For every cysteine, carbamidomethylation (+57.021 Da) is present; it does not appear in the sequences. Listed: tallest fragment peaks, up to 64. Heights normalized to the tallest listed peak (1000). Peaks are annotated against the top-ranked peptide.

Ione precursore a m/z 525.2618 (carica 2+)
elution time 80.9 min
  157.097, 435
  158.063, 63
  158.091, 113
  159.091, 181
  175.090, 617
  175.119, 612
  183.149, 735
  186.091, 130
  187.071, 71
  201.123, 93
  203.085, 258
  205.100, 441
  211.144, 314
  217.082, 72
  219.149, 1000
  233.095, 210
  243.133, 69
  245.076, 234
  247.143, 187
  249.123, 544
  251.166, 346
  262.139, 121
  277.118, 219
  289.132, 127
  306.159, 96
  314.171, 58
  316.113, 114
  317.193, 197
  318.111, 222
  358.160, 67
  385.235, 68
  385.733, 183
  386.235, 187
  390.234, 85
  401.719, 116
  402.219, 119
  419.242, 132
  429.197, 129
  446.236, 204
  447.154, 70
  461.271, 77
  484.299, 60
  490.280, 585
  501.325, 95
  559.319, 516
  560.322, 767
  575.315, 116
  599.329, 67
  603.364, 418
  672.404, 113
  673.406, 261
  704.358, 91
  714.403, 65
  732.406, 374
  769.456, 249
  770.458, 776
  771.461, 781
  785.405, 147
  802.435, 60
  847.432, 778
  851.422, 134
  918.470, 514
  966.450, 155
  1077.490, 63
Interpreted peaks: y1 +R (175.12), y2 +M (306.16), y3 +L (419.24), y4 +A (490.28), y5 +I (603.36), y6 +E (732.41), y7 +D (847.43), y8 +A (918.47), b2 +MA (203.09), b3 +D (318.11), b4 +E (447.15), y1-NH3 (158.09), y2-NH3 (289.13), y3-NH3 (402.22), a2 (175.09), EIA internal (314.17), ADE internal (316.11), DEI internal (358.16), ADEI internal (429.20)
Candidates, best first: {"MADEIALMR": 0.90}
Modified residues: none | Formula: C43H76N12O14S2 | Monoisotopic mass: 1048.5045 Da | Bonds covered: 8 of 8 | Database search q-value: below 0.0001 | Protein match: Iron ABC transporter, ATP-binding protein, putative (SPO2689, Q5LQ07) | Protein positions: 207-215 | Taxon: Ruegeria pomeroyi | Observed mass: 1048.509 Da | Stretches of unproven order: none
Probable second peptide in the scan: FVTMEDFENAKDK (3+), giving b2 (247.14), y2 (262.14), y3 (390.23), y4 (461.27), y5 (575.32), y6 (704.36), y7 (851.42), y8 (966.45)

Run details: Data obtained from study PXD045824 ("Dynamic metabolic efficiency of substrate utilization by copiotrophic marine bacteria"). Species in the dataset: Alteromonas macleodii and Ruegeria pomeroyi DSS-3. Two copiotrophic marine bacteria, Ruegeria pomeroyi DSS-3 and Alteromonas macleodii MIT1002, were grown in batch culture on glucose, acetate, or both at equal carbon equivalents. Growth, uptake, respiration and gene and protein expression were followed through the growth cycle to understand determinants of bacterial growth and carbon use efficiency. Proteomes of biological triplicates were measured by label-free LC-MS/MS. Recorded for this sample: strain: DSS-3; material: cells; medium: acetate. The proteins had been digested by trypsin. For these measurements the instrument was Orbitrap Fusion.